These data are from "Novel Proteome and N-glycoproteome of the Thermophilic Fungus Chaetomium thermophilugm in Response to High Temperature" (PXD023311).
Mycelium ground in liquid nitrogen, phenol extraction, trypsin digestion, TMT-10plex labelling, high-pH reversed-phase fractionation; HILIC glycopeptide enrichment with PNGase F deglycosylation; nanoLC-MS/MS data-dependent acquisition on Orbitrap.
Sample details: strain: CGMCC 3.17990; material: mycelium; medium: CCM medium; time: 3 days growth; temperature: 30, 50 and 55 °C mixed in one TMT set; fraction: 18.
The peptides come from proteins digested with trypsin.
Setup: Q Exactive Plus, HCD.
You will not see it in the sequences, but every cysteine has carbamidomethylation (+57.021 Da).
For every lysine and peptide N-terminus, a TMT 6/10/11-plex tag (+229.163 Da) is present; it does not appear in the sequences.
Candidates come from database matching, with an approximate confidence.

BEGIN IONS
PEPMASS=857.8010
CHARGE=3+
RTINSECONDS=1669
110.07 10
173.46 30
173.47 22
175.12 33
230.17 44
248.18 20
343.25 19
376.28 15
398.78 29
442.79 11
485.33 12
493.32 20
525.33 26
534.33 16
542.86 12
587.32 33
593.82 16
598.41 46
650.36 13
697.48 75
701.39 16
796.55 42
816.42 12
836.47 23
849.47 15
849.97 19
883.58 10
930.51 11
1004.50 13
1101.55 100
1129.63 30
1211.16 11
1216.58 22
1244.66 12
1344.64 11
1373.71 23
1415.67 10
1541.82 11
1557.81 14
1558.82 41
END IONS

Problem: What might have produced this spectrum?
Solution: AAILVVSTTAAQDPSTDAAEAALR (99%)

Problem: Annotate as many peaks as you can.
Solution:
m/z 175.12: y1
m/z 230.17: intact tag
m/z 485.33: b3
m/z 598.41: b4
m/z 697.48: b5
m/z 701.39: y7
m/z 796.55: b6
m/z 816.42: y8
m/z 883.58: b7
m/z 1004.50: y10
m/z 1101.55: y11
m/z 1216.58: y12
m/z 1344.64: y13
m/z 1415.67: y14